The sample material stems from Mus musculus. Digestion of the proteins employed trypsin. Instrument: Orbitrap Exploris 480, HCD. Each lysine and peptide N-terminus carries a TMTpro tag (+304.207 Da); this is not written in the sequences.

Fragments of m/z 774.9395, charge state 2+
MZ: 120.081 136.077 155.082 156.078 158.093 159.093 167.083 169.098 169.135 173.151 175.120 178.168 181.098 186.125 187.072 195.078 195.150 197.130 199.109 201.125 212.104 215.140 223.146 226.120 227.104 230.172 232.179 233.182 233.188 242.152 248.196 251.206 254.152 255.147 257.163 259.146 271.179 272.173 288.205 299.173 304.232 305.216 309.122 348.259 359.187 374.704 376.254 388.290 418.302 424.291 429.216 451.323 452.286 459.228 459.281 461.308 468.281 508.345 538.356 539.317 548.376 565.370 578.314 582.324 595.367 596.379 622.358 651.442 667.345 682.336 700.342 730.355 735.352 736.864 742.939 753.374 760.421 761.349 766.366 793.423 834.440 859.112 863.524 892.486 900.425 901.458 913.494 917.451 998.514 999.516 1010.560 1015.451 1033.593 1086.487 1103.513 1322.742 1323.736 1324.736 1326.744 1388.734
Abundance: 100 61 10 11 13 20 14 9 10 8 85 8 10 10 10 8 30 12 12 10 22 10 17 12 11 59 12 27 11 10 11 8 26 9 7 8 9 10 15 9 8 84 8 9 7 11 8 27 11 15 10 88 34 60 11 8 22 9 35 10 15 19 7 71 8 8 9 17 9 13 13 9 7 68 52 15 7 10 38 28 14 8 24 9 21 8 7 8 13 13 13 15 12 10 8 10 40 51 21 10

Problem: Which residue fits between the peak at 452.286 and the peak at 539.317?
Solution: Measured gap 87.031 versus residue mass 87.032: a match to serine (S).

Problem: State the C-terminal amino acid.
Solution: Lysine, written K.

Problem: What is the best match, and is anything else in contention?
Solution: FSM(ox)PDLSK
Probability: 0.99

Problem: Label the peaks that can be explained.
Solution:
451.323  y1 +K
538.356  y2 +S
651.442  y3 +L
863.524  y5 +PD
1010.560  y6 +M(ox)
452.286  b1 +F
539.317  b2 +S
1033.593  y7-CH4SO
622.358  b3-CH4SO
834.440  b5-CH4SO
424.291  a1
742.939  parent-CH4SO(2+)
120.081  immonium F
305.216  cleaved tag

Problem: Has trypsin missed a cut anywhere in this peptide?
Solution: Missed sites: 0.

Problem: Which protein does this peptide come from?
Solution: Prickle-like protein 2 (Prickle2, Q80Y24), residues 571 to 578.

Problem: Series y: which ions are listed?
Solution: y1, y2, y3, y5 and y6.